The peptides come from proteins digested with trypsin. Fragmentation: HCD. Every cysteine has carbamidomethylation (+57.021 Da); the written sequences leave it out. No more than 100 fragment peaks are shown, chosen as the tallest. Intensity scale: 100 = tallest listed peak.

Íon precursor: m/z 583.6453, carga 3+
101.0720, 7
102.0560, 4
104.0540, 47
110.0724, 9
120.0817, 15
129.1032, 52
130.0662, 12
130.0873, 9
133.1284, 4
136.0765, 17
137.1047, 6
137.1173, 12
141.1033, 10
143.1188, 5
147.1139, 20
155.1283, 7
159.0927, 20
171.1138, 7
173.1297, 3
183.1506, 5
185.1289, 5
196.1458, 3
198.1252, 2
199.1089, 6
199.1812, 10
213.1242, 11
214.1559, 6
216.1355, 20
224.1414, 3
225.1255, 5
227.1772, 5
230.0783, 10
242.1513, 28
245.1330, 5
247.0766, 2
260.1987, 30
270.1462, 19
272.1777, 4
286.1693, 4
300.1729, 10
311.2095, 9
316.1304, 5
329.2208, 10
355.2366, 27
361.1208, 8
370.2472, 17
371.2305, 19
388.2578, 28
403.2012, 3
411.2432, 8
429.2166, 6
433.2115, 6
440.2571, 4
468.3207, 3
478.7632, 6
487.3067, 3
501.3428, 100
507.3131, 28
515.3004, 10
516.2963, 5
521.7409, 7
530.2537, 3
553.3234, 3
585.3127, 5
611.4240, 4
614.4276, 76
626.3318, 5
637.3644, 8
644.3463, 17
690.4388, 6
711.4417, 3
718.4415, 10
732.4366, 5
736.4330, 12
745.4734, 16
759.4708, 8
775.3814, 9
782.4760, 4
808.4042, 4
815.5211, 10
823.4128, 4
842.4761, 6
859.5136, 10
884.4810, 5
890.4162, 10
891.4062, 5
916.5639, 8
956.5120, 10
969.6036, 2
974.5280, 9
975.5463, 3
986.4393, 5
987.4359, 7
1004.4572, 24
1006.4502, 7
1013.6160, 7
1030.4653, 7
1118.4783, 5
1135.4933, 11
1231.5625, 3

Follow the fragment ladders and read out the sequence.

Neutral mass 1747.914 Da (precursor m/z 583.6453, 3+).

The y-ion series, read from the C-terminus, with a start of 19.018 (water plus a proton):
y1 147.1139: +128.0961 = K
y2 260.1987: +113.0848 = L/I
y3 388.2578: +128.0591 = Q
y4 501.3428: +113.0850 = L/I
y5 614.4276: +113.0848 = L/I
y6 745.4734: +131.0458 = M
y7 859.5136: +114.0402 = N
From the last y ion to the whole peptide (MH+): 889.41 = an unassigned stretch

b series, N-terminal residue first, counted from a proton (1.007):
b2 216.1355: +215.1282 = a gap, perhaps K + S
b3 329.2208: +113.0853 = L/I
b4 515.3004: +186.0796 = W
b5 644.3463: +129.0459 = E
b6 775.3814: +131.0351 = M
b7 890.4162: +115.0348 = D
b8 1004.4572: +114.0410 = N
b9 1135.4933: +131.0361 = M

What the steps support is [215.1282]LWEMDNMLLQLK; they leave the rest open. L is written for L/I.

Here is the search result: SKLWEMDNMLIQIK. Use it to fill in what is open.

215.1282: SK, 215.127 by calculation
Its calculated mass is 1747.900 Da, and the precursor gives 1747.914.

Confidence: 0.99
What each peak is: 101.0720 immonium Q; 102.0560 immonium E; 104.0540 immonium M; 129.1032 y1-H2O; 130.0873 y1-NH3; 147.1139 y1; 159.0927 immonium W; 198.1252 b2-H2O; 199.1089 b2-NH3; 199.1812 int LI-CO; 214.1559 int IQ-CO; 216.1355 b2; 227.1772 int LI; 230.0783 int DN; 242.1513 int IQ; 245.1330 int ML; 247.0766 int MD; 260.1987 y2; 272.1777 int LW-CO; 300.1729 int LW; 311.2095 b3-H2O; 316.1304 int WE; 329.2208 b3; 355.2366 int LIQ; 361.1208 int MDN; 370.2472 y3-H2O; 371.2305 y3-NH3; 388.2578 y3; 429.2166 int LWE; 468.3207 int LIQI; 478.7632 y8-H2O++; 487.3067 a4; 501.3428 y4; 515.3004 b4; 614.4276 y5; 626.3318 b5-H2O; 644.3463 b5; 745.4734 y6; 775.3814 b6; 859.5136 y7; 890.4162 b7; 986.4393 b8-H2O; 987.4359 b8-NH3; 1004.4572 b8; 1118.4783 b9-NH3; 1135.4933 b9; 1231.5625 b10-NH3